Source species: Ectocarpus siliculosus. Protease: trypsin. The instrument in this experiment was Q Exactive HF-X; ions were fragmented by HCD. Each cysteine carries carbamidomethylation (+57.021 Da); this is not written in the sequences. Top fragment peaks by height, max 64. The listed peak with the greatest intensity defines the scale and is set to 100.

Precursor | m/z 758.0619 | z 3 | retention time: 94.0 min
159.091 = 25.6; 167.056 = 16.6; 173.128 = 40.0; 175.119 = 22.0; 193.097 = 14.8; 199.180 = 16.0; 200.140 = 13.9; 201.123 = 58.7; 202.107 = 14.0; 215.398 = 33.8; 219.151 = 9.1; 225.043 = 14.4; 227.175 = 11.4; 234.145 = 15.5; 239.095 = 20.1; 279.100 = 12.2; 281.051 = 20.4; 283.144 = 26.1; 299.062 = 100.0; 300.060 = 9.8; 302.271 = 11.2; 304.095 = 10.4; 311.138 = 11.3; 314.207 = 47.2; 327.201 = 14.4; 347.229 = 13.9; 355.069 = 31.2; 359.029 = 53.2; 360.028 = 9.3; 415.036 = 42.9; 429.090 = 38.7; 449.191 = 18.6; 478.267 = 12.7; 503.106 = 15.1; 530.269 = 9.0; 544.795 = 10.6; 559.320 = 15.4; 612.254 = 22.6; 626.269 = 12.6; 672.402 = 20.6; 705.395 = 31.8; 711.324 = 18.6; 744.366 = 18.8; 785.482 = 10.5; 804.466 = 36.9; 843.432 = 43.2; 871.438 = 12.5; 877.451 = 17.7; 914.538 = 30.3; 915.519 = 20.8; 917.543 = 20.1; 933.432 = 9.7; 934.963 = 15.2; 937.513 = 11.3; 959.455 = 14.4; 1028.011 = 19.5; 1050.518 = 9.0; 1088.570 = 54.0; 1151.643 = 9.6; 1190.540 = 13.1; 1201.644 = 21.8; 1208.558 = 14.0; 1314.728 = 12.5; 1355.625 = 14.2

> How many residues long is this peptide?
20 amino acid residues.

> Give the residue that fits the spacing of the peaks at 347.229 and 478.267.
Here the gap is 131.038, a match for methionine (M) with its residue mass of 131.040.

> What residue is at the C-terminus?
Lysine, written K.

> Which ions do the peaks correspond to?
234.145: y2 +SK, 347.229: y3 +I, 478.267: y4 +M, 705.395: y6 +NL, 804.466: y7 +V, 917.543: y8 +L, 1151.643: y10 +SF, 744.366: b7, 843.432: b8 +V, 1208.558: b11 +YDS, 1355.625: b12 +F, 1190.540: b11-H2O

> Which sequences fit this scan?
KFPNADAVYDSFLVNLMISK (high)

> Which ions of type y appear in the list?
y2, y3, y4, y6, y7, y8 and y10.

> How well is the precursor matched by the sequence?
Calculated m/z 758.0609 implies an error of +1.3 ppm.

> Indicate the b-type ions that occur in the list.
b7, b8, b11 and b12.